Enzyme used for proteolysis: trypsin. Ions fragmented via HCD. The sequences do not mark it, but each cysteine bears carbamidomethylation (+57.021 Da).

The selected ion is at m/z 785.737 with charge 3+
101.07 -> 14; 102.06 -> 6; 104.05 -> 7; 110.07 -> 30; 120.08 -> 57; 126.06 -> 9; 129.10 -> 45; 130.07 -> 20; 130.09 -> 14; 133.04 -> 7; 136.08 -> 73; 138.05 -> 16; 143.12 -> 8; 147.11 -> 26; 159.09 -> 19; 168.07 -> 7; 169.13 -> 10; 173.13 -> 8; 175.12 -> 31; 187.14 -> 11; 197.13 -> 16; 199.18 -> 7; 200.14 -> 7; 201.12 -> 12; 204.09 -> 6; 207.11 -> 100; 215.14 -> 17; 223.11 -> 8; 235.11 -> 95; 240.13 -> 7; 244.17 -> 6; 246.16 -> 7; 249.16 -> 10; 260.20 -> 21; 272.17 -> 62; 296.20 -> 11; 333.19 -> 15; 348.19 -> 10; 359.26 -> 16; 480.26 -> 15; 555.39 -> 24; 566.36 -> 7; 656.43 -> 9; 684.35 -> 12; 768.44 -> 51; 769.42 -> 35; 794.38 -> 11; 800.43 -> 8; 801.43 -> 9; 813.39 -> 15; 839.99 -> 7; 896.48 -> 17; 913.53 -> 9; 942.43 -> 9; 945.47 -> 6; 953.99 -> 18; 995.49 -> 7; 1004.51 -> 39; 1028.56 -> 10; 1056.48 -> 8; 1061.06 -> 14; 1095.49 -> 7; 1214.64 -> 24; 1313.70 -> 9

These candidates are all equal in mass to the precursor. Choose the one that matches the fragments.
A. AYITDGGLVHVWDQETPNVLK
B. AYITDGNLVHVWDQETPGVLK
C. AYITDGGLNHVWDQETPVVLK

The answer is C. In terms of matched b and y ions, the counts are 9 for A, 9 for B and 15 for C.

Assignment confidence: 99%
Explained peaks: y1 147.11 | y2 260.20 | y3 359.26 | y5 555.39 | y6 656.43 | y8 913.53 | y9 1028.56 | y10 1214.64 | y11 1313.70 | y16²⁺ 896.48 | y17²⁺ 953.99 | y18²⁺ 1004.51 | y19²⁺ 1061.06 | b2 235.11 | b3 348.19 | y1-H2O 129.10 | y1-NH3 130.09 | y7-NH3 768.44 | y17-NH3²⁺ 945.47 | y18-H2O²⁺ 995.49 | a2 207.11 | PV-CO internal 169.13 | IT-CO internal 187.14 | PV internal 197.13 | IT internal 215.14 | PVV internal 296.20 | imm Q 101.07 | imm E 102.06 | imm H 110.07 | imm Y 136.08 | imm W 159.09